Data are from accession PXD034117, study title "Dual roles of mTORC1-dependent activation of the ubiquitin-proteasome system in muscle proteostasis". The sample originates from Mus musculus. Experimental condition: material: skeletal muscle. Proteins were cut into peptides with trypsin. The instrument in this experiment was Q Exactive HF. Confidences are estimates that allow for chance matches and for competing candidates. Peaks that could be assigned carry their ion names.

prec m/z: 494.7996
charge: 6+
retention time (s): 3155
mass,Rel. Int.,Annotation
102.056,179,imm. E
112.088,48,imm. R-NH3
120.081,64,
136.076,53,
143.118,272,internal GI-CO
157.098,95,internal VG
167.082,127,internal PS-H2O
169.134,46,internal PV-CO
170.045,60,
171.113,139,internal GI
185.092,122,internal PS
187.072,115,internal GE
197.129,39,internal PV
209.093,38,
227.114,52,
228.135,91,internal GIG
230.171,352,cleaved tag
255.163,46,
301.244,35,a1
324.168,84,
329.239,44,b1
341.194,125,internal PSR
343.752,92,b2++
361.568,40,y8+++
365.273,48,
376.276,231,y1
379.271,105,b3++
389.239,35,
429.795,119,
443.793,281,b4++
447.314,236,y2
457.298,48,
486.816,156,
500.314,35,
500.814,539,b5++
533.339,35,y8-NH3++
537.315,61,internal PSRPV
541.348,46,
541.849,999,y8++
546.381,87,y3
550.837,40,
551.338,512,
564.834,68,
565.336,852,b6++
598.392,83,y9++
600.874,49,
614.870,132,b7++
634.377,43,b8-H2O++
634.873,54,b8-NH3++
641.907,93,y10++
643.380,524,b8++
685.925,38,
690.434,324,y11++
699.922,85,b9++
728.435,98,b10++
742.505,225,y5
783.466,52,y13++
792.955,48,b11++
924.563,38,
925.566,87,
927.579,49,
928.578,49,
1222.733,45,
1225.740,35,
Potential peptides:
1) (tmt)-VK(tmt)AENEVGIGEPSLPSRPVVAK(tmt) 99%
Modified residues: a TMT 6/10/11-plex tag on the N-terminus, a TMT 6/10/11-plex tag on K2 and a TMT 6/10/11-plex tag on K22
Explained intensity: 79%
Cleavages seen: 18 of 21
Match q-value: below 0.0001
Species: Mus musculus
Measured neutral mass: 2962.754 Da